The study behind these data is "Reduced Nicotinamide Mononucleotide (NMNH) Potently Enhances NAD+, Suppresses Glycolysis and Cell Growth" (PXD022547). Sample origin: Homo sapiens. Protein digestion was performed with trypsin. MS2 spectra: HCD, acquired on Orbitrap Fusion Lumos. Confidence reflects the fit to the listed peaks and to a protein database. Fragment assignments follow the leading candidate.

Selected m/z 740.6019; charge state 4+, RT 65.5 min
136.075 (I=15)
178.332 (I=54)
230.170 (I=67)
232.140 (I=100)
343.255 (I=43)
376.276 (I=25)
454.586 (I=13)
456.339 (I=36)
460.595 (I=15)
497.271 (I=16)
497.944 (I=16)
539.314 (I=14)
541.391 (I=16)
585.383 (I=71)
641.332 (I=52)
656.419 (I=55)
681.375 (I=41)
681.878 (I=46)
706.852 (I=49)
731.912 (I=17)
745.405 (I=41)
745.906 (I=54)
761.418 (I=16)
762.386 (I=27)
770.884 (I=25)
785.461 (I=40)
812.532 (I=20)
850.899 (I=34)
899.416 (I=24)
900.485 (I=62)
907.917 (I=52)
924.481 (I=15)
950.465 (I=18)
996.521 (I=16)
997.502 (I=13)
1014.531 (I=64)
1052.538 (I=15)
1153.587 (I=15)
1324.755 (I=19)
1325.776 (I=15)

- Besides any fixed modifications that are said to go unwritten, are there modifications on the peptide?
  Yes, record a TMT 6/10/11-plex tag on the N-terminus and carbamidomethylation on C10.

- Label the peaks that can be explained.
  232.140 -> y2+, 641.332 -> y11++, 706.852 -> y12++, 770.884 -> y13++, 850.899 -> y14++, 907.917 -> y15++, 343.255 -> b1+, 456.339 -> b2+, 585.383 -> b3+, 656.419 -> b4+, 785.461 -> b5+, 900.485 -> b6+, 1014.531 -> b7+, 950.465 -> y8-NH3+, 996.521 -> b7-H2O+, 997.502 -> b7-NH3+, 136.075 -> Y immonium, 230.170 -> intact tag

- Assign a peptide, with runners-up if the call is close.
  #1 [TMT6plex]-LIEAEDNMNC[Carbamidomethyl]QMSNITVTYRDGR | 99%